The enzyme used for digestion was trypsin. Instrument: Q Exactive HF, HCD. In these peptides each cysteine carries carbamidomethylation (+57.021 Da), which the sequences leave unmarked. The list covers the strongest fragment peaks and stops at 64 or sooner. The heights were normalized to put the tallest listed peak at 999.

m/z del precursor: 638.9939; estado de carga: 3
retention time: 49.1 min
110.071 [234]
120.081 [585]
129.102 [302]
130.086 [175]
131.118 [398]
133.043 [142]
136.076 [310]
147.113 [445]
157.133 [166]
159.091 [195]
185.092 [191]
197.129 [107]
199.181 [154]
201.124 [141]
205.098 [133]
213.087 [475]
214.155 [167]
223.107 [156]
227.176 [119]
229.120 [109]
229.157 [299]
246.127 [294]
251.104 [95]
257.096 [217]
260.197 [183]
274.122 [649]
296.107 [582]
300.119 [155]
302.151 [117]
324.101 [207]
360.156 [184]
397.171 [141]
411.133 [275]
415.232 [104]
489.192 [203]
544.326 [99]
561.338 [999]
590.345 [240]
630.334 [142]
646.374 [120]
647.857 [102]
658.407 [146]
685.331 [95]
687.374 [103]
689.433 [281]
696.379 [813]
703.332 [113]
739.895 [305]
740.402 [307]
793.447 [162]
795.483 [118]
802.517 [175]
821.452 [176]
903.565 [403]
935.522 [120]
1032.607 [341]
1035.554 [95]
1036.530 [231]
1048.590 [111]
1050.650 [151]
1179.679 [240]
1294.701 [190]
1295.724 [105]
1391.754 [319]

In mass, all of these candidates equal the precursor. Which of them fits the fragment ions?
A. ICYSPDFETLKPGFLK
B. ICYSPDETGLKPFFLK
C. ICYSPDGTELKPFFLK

Which one? A, ICYSPDFETLKPGFLK. b and y ions matched in the spectrum: 15 for A, 11 for B and 10 for C.

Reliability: very strong
Identified fragments: 561.338 y5, 696.379 y12 2+, 274.122 b2, 120.081 F immonium, 296.107 int(CY-CO), 213.087 int(PD), 147.113 y1, 903.565 y8, 1032.607 y9, 1391.754 y12, 136.076 Y immonium, 740.402 y13 2+ iso1, 739.895 y13 2+, 129.102 y1-H2O, 246.127 a2, 689.433 y6, 411.133 int(CYS), 1179.679 y10, 590.345 y10 2+, 324.101 int(CY), 185.092 int(SP), 1294.701 y11, 360.156 int(PDF), 260.197 y2, 802.517 y7, 130.086 y1-NH3, 223.107 int(YS-CO), 300.119 int(SPD), 133.043 C(cam) immonium, 205.098 int(GF), 302.151 int(PGF), 703.332 int(PDFETL), 415.232 int(PGFL), 687.374 y12-H2O 2+, 647.857 y11 2+, 251.104 int(YS)